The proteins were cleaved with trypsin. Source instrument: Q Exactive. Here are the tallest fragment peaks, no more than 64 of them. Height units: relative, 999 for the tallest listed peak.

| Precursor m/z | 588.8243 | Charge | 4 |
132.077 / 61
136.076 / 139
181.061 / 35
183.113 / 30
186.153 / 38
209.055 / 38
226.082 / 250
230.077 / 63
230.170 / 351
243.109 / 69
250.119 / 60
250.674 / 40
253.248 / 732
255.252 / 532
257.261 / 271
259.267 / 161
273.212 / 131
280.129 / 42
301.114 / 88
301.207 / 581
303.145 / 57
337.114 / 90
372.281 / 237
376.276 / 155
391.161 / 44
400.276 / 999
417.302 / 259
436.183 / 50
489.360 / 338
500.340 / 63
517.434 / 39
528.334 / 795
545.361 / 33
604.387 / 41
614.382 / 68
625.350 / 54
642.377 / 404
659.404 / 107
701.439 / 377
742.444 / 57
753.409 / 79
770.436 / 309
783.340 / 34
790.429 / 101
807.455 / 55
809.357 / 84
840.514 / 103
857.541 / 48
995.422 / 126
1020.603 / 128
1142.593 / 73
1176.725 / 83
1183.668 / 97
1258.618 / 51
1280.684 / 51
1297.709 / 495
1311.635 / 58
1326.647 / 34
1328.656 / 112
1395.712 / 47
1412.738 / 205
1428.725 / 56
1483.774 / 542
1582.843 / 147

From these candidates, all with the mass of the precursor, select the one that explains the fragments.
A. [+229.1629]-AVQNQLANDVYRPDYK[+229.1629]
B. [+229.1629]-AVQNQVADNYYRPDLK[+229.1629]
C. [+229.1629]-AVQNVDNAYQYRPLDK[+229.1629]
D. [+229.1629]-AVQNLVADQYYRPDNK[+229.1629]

B
b and y ions matched to peaks: 7 for A, 16 for B, 9 for C and 5 for D.

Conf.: 0.99
Labelled peaks: 400.276 is b2 | 528.334 is b3 | 301.207 is b1 | 1483.774 is y10 | 1297.709 is y8 | 642.377 is b4 | 701.439 is y4 | 230.170 is intact tag | 489.360 is y2 | 770.436 is b5 | 372.281 is a2 | 1412.738 is y9 | 376.276 is y1 | 1582.843 is y11 | 136.076 is immonium Y | 273.212 is a1 | 1020.603 is y6 | 840.514 is y5-NH3 | 1183.668 is y7 | 301.114 is internal-ADN | 753.409 is b5-NH3 | 243.109 is internal-QN | 614.382 is a4 | 230.077 is internal-DN | 500.340 is a3 | 742.444 is a5 | 625.350 is b4-NH3 | 1280.684 is y8-NH3 | 857.541 is y5 | 1395.712 is y9-NH3 | 604.387 is y3